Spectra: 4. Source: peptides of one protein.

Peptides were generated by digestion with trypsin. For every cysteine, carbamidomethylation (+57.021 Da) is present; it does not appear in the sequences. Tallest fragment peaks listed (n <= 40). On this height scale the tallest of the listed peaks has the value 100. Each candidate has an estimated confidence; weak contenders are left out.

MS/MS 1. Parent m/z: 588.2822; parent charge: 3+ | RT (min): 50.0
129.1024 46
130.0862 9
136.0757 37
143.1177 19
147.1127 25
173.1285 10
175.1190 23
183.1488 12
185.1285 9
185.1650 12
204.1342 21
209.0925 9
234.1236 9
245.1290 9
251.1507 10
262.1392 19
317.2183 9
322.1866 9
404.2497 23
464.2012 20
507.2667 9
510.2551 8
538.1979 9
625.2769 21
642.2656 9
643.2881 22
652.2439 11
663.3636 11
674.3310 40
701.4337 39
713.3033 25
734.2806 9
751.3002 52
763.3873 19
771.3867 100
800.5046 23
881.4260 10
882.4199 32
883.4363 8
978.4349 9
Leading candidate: NFM(+15.99)ENVIQPPISDDK (confidence 98%)
Fragment annotation:
771.39	y7+
751.30	b6+
129.10	y1-H2O+
674.33	y6+
882.42	y8-NH3+
147.11	y1+
464.20	y4+
262.14	y2+
652.24	b5+
881.43	y8-H2O+
234.12	a2+
130.09	y1-NH3+
734.28	b6-NH3+
538.20	b4+
510.26	int(PPISD)

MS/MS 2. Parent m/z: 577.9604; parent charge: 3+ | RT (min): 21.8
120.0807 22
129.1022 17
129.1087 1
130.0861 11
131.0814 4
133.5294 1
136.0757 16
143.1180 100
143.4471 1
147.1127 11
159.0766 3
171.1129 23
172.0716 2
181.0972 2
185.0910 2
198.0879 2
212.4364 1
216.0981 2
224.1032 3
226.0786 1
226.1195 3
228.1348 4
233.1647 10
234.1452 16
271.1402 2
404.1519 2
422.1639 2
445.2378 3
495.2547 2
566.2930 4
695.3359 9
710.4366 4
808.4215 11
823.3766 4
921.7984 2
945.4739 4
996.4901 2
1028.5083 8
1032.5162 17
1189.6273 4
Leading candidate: GLGTTNGVSHLEANFSK (confidence 99%)
Fragment annotation:
143.12	a2+
171.11	b2+
120.08	immonium F
129.10	y1-H2O+
1032.52	y9+
234.15	y2+
147.11	y1+
808.42	y7+
130.09	y1-NH3+
695.34	y6+
131.08	int(GT-CO)
945.47	y8+
566.29	y5+
228.13	b3+
159.08	int(GT)
216.10	int(TN)
495.25	y4+
198.09	int(TN-H2O)
271.14	int(NGV)
172.07	int(NG)

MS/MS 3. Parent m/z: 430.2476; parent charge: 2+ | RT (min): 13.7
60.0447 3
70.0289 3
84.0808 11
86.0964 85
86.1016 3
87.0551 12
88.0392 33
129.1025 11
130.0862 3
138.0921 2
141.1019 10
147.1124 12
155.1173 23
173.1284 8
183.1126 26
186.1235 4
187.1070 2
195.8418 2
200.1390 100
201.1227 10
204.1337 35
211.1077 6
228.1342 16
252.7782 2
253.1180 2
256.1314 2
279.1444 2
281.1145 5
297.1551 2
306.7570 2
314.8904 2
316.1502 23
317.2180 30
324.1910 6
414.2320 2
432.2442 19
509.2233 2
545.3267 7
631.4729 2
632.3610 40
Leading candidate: NLSLDLGK (confidence 99%)
Fragment annotation:
200.14	a2+
86.10	immonium L/I
632.36	y6+
204.13	y2+
88.04	immonium D
317.22	y3+
183.11	int(LS-H2O)
316.15	int(SLD)
432.24	y4+
228.13	b2+
87.06	a1+
147.11	y1+
129.10	y1-H2O+
84.08	immonium K-NH3
201.12	int(LS)
173.13	int(LS-CO)
545.33	y5+
211.11	b2-NH3+
186.12	y2-H2O+
130.09	y1-NH3+
60.04	immonium S
414.23	y4-H2O+
297.16	b3-H2O+
187.11	y2-NH3+

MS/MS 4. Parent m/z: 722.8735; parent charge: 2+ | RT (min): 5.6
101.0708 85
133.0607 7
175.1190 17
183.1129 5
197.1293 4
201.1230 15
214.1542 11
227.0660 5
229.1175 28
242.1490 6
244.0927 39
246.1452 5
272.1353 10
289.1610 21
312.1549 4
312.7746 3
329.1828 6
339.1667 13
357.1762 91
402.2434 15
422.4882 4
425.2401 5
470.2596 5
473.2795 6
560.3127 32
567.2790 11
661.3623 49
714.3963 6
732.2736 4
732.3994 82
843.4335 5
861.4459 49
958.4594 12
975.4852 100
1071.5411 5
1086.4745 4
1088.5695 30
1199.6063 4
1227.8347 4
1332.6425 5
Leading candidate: IDQLNEATSAINR (confidence 99%)
Fragment annotation:
975.49	y9+
357.18	b3+
101.07	immonium Q
732.40	y7+
861.45	y8+
661.36	y6+
244.09	int(DQ)
560.31	y5+
1088.57	y10+
229.12	b2+
289.16	y2+
175.12	y1+
402.24	y3+
201.12	a2+
339.17	b3-H2O+
958.46	y9-NH3+
214.15	int(QL-CO)
567.28	b5-NH3+
272.14	y2-NH3+
242.15	int(QL)
473.28	y4+
714.40	y7-H2O+
329.18	a3+
470.26	b4+
843.43	y8-H2O+
1071.54	y10-NH3+
1199.61	y11-NH3+

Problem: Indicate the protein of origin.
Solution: Cag pathogenicity island protein CagA (CagA, A0A097ZNM1, Helicobacter pylori).

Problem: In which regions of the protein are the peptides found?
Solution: NFMENVIQPPISDDK (145-159), GLGTTNGVSHLEANFSK (523-539), NLSLDLGK (817-824), IDQLNEATSAINR (917-929).

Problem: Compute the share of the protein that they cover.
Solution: 53 of 1177 residues covered (5%).